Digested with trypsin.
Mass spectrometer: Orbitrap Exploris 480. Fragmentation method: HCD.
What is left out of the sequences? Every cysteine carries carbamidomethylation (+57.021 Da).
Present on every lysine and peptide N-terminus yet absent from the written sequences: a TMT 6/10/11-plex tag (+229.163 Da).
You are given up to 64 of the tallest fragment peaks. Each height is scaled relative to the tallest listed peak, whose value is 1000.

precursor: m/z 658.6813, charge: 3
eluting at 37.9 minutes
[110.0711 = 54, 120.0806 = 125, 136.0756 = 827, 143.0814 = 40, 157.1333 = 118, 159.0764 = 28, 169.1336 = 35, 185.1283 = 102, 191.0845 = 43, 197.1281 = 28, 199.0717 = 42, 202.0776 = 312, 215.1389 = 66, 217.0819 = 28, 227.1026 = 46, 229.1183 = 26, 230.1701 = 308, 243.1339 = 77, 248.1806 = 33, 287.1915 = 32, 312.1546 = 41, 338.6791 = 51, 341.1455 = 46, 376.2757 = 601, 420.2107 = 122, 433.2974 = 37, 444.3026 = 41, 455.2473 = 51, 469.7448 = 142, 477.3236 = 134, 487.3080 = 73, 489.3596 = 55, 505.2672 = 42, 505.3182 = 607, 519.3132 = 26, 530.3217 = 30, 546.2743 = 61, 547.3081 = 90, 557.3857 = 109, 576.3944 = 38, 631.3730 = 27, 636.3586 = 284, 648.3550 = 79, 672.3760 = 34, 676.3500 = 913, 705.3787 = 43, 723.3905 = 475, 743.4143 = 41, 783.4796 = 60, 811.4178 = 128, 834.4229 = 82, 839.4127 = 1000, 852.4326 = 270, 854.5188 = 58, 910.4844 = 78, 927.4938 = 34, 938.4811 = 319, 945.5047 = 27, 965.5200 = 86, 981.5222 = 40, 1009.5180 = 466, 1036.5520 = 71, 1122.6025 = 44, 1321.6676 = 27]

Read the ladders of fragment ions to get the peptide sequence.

The precursor at m/z 658.6813 with charge 3+ has a neutral mass of 1973.022 Da.

y ladder (C-terminus first), start = water + proton (19.018):
y1 376.2757: +357.2579 = K(+229.16)
y2 505.3182: +129.0425 = E
y3 636.3586: +131.0404 = M
y4 723.3905: +87.0319 = S
y5 852.4326: +129.0421 = E
y6 965.5200: +113.0874 = L/I
y7 1036.5520: +71.0320 = A
The whole peptide (MH+) lies 937.48 above the last y ion, matching a gap of unknown composition

b-ion ladder, read starting at the N-terminus, from a single proton (1.007):
b1 287.1915: +286.1842 = G with the terminal +229.16
b3 547.3081: +260.1166 = a mass that would fit L/I + M(+15.99), or P + Y
b4 676.3500: +129.0419 = E
b5 839.4127: +163.0627 = Y
b6 938.4811: +99.0684 = V
b7 1009.5180: +71.0369 = A
b8 1122.6025: +113.0845 = L/I

The steps fix G<260.1166>EYVALESMEK, where a mass stands for residues that they leave open. Read L as L or I.

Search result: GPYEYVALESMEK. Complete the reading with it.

The gap of 260.1166 is PY, calculated 260.116.
Calculated mass 1973.022 Da; observed 1973.022 Da.

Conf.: 99%
Identified fragments:
m/z 839.4127: b5
m/z 676.3500: b4
m/z 136.0756: Y immonium
m/z 505.3182: y2
m/z 376.2757: y1
m/z 723.3905: y4
m/z 1009.5180: b7
m/z 938.4811: b6
m/z 230.1701: tag ion
m/z 636.3586: y3
m/z 852.4326: y5
m/z 811.4178: a5
m/z 157.1333: int. AL-CO
m/z 185.1283: int. AL
m/z 547.3081: b3
m/z 965.5200: y6
m/z 834.4229: y5-H2O
m/z 648.3550: a4
m/z 910.4844: a6
m/z 243.1339: int. LE
m/z 487.3080: y2-H2O
m/z 1036.5520: y7
m/z 215.1389: int. LE-CO
m/z 1122.6025: b8
m/z 705.3787: y4-H2O
m/z 199.0717: int. ES-H2O
m/z 981.5222: a7
m/z 287.1915: b1
m/z 217.0819: int. ES
m/z 519.3132: a3